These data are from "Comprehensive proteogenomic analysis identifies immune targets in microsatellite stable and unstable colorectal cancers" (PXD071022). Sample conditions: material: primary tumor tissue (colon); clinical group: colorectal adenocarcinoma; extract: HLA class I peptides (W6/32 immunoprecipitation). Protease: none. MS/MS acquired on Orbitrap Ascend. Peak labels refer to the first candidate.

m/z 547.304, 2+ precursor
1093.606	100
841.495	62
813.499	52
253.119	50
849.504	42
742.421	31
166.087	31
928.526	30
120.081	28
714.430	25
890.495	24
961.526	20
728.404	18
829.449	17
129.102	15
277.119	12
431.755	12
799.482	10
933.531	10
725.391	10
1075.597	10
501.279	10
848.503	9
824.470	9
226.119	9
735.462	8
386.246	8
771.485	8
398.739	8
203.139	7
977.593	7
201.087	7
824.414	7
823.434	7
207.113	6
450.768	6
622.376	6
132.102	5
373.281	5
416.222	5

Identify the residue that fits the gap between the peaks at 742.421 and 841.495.
Gap: 99.074 | Match: valine (V) | Residue mass: 99.068

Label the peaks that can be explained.
166.09 y1 +F
253.12 y2 +S
501.28 b4
742.42 b6 +QL
841.50 b7 +V
928.53 b8 +S
725.39 b6-NH3
824.47 b7-NH3
714.43 a6
813.50 a7
1093.61 prec
120.08 imm. F

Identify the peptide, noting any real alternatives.
RKTDQLVSF - 0.99